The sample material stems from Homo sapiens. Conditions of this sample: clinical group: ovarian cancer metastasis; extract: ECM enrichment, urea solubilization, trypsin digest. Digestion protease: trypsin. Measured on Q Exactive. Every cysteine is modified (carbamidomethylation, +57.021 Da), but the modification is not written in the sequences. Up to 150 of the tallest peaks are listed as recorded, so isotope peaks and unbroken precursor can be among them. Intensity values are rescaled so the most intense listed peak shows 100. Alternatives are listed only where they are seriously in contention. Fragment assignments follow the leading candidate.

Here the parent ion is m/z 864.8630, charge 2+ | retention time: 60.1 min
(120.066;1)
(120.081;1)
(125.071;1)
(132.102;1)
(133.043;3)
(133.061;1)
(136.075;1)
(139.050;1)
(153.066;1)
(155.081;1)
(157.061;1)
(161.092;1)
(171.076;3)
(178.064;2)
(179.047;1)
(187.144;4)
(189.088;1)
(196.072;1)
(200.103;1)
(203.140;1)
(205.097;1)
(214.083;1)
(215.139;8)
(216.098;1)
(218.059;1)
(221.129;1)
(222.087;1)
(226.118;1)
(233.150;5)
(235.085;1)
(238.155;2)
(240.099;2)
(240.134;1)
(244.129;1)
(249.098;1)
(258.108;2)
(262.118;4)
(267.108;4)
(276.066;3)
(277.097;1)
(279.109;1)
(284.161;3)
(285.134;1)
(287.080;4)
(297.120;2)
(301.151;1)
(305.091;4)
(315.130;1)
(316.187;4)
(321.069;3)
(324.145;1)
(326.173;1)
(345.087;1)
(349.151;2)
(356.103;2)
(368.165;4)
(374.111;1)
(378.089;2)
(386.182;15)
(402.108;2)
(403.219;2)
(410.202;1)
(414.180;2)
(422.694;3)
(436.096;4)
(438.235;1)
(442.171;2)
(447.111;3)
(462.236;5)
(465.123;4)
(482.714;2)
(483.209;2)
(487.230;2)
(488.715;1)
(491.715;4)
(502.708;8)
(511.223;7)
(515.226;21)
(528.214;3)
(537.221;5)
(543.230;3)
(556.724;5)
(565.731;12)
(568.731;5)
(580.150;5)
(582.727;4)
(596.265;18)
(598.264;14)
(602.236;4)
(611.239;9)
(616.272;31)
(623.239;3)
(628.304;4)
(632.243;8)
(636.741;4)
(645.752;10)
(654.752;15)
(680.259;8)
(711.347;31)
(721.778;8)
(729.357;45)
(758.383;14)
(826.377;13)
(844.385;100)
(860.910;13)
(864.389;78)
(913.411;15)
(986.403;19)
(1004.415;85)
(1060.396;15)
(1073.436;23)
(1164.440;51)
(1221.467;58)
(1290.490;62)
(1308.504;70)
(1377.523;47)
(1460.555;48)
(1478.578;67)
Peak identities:
- 120.066: y1
- 233.150: y2
- 386.182: b3
- 515.226: b4
- 616.272: b5
- 729.357: b6
- 844.385: b7
- 422.694: b7(2+)
- 1004.415: b8
- 502.708: b8(2+)
- 1164.440: b9
- 582.727: b9(2+)
- 1221.467: b10
- 611.239: b10(2+)
- 1308.504: b11
- 654.752: b11(2+)
- 215.139: y2-18
- 316.187: y3-18
- 403.219: y4-18
- 598.264: b5-18
- 711.347: b6-18
- 826.377: b7-18
- 986.403: b8-18
- 602.236: b10-18(2+)
- 1290.490: b11-18
- 645.752: b11-18(2+)
- 1377.523: b12-18
- 1478.578: b13-18
- 221.129: a2
- 487.230: a4
- 161.092: int. ST-28
- 171.076: int. ST-18
- 189.088: int. ST
- 218.059: int. CG
- 249.098: int. HE-18
- 267.108: int. HE
- 276.066: int. DC
- 285.134: int. FH
- 287.080: int. CGS-18
- 305.091: int. CGS
- 321.069: int. CC
- 378.089: int. CCG
- 414.180: int. FHE
- 436.096: int. DCC
- 465.123: int. CCGS
- 120.081: immonium F
- 133.043: immonium C(cam)
Proposed sequence: TFHETLDCCGSSTLT
Probability correct: 0.99
Next best: none
Modifications: only the fixed ones
Calculated mass: 1727.7131 Da
Backbone bonds with an ion: 11 of 14
Protein: CD81 antigen (CD81, P60033)
Residues: 149-163
Taxon: Homo sapiens
Order not shown by the fragments: T1-H3, S12-T13